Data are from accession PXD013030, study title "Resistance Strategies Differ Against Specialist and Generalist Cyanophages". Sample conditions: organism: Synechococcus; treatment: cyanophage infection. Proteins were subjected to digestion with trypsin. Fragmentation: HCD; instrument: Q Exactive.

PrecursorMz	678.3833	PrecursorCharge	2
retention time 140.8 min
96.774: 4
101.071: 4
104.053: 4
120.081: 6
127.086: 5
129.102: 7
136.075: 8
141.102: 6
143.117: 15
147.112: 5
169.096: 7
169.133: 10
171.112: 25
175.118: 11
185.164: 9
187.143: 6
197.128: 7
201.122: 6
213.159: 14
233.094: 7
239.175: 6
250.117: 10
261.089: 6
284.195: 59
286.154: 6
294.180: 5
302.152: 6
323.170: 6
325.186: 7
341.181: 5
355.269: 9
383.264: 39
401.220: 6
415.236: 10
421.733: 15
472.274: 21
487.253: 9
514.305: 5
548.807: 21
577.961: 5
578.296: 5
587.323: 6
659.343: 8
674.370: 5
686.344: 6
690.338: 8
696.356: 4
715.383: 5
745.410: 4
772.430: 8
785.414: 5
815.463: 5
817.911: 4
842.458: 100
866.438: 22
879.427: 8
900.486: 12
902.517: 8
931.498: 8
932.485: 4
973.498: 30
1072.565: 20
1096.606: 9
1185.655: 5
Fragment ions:
* 104.053 = imm(M)
* 129.102 = y1-H2O
* 141.102 = PA-CO internal
* 143.117 = a2
* 147.112 = y1
* 169.096 = PA internal
* 171.112 = b2
* 185.164 = VI-CO internal
* 213.159 = VI internal
* 284.195 = b3
* 355.269 = a4
* 383.264 = b4
* 421.733 = y8^2
* 472.274 = y4
* 487.253 = y9^2
* 514.305 = b5
* 674.370 = y6
* 745.410 = y7
* 842.458 = y8
* 973.498 = y9
* 1072.565 = y10
* 1185.655 = y11
Leading candidate: AVIVMPATTPEVK - 0.99
Error: -0.7 ppm
Matched intensity: 57%
Bond coverage: 8 of 12
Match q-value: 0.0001
Residues the ladder does not order: A1-V2, P10-V12
Probably co-isolated: MEPVQINADAIR (2+), giving y1 175.118, b2 261.089, y6 659.343, y7 772.430, y8 900.486, y10 1096.606